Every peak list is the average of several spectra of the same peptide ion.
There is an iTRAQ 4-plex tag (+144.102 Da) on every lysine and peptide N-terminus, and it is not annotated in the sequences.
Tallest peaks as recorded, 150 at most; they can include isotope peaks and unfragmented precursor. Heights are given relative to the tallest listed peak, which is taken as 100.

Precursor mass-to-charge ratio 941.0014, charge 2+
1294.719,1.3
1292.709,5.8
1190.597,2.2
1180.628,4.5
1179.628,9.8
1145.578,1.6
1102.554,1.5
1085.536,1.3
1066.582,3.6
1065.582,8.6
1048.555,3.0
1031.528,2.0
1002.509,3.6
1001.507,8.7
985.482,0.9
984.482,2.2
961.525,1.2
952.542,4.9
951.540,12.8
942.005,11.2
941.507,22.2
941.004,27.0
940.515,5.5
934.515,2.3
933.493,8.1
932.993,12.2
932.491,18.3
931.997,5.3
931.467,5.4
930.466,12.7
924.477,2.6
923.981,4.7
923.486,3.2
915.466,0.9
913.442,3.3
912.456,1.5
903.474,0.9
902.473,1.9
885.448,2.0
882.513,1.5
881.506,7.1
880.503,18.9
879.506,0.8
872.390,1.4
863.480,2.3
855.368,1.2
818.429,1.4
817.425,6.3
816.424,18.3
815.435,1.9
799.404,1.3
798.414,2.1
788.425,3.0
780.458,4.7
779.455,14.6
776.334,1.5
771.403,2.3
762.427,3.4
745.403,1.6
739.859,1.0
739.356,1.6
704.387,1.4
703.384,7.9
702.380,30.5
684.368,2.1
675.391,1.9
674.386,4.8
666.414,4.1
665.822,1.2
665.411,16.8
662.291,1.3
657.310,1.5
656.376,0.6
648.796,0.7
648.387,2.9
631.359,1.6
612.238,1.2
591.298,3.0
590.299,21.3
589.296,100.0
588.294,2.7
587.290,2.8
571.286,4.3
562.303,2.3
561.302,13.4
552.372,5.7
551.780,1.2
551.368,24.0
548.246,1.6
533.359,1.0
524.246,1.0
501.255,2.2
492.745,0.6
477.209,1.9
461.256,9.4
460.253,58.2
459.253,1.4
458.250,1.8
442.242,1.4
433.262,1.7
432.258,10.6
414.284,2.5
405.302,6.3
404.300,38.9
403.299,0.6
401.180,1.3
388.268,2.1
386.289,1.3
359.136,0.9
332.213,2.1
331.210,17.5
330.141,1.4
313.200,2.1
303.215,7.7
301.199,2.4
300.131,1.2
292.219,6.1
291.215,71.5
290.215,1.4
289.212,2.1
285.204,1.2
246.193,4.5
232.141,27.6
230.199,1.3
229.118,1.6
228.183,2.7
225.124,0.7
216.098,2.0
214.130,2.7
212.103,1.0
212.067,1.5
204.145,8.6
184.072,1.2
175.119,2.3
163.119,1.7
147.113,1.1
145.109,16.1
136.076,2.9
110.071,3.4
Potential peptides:
#1 SVEELNNATNNFIK (99%)
Modified residues: only the fixed ones
Molecular formula: C76[13C]6H133N21[15N]2O27
Intensity explained: 89%
Cleavages seen: 13 of 13
Order not fixed by the main ion series: none
Identified fragments:
145.109,cleaved tag
204.145,a1
216.098,internal-TN
229.118,internal-VE
232.141,b1
291.215,y1
292.219,y1 iso1
300.131,internal-NNA
303.215,a2
313.200,b2-H2O
330.141,internal-TNN
331.210,b2
332.213,b2 iso1
386.289,y2-H2O
401.180,internal-NNAT
404.300,y2
405.302,y2 iso1
432.258,a3
433.262,a3 iso1
442.242,b3-H2O
460.253,b3
461.256,b3 iso1
477.209,internal-TNNF
533.359,y3-H2O
551.368,y3
552.372,y3 iso1
561.302,a4
562.303,a4 iso1
571.286,b4-H2O
589.296,b4
590.299,b4 iso1
591.298,b4 iso2
648.387,y4-NH3
665.411,y4
666.414,y4 iso1
674.386,a5
675.391,a5 iso1
684.368,b5-H2O
702.380,b5
703.384,b5 iso1
704.387,b5 iso2
762.427,y5-NH3
779.455,y5
780.458,y5 iso1
788.425,a6
798.414,b6-H2O
799.404,b6-NH3
816.424,b6
817.425,b6 iso1
818.429,b6 iso2
863.480,y6-NH3
880.503,y6
881.506,y6 iso1
882.513,y6 iso2
902.473,a7
903.474,a7 iso1
912.456,b7-H2O
913.442,b7-NH3
930.466,b7
931.467,b7 iso1
931.997,precursor-H2O++
932.491,precursor-NH3++
932.993,precursor-NH3++ iso1
933.493,precursor-NH3++ iso2
934.515,y7-NH3
941.004,precursor++
941.507,precursor++ iso1
942.005,precursor++ iso2
951.540,y7
952.542,y7 iso1
984.482,b8-NH3
985.482,b8-NH3 iso1
1001.507,b8
1002.509,b8 iso1
1048.555,y8-NH3
1065.582,y8
1066.582,y8 iso1
1102.554,b9
1179.628,y9
1180.628,y9 iso1
1292.709,y10

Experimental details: Sample organism: Plasmodium falciparum. Dissociation method: HCD.